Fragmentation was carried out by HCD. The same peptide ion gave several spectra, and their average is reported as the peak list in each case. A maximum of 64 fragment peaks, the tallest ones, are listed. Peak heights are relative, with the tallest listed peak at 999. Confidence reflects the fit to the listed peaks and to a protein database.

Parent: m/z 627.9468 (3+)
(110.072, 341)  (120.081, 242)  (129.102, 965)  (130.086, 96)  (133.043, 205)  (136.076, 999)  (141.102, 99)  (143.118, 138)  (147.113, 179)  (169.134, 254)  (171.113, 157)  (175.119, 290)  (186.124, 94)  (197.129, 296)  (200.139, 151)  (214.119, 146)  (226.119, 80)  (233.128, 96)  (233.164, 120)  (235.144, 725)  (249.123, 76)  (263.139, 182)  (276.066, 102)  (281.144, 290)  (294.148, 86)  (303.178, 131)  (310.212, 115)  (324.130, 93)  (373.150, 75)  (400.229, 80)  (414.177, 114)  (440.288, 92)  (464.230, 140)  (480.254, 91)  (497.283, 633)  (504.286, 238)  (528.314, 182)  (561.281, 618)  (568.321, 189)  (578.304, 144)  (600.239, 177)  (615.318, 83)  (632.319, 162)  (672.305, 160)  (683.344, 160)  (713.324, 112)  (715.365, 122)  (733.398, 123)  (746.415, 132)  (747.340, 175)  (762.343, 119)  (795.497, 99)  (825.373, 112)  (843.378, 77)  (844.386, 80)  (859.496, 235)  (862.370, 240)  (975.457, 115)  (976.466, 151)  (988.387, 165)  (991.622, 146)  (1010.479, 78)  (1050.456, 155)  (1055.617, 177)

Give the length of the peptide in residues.
Peptide length = 16 residues.

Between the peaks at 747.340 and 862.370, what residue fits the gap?
The gap amounts to 115.030; the matching residue is aspartate (D) at residue mass 115.027.

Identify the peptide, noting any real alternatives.
YVFEHADIC[+57.0215]DAPAM[+15.9949]AR
Confidence: confident, 99%

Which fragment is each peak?
110.072 -> H immonium, 120.081 -> F immonium, 133.043 -> C(cam) immonium, 136.076 -> Y immonium, 175.119 -> y1, 235.144 -> a2, 263.139 -> b2, 281.144 -> y5^2, 324.130 -> int HAD, 400.229 -> y4-CH4SO, 414.177 -> int FEH, 464.230 -> y4, 497.283 -> y5-CH4SO, 561.281 -> y5, 568.321 -> y6-CH4SO, 632.319 -> y6, 683.344 -> y7-CH4SO, 747.340 -> b6, 843.378 -> y8-CH4SO, 844.386 -> y8-CH4SO 13C, 862.370 -> b7, 975.457 -> b8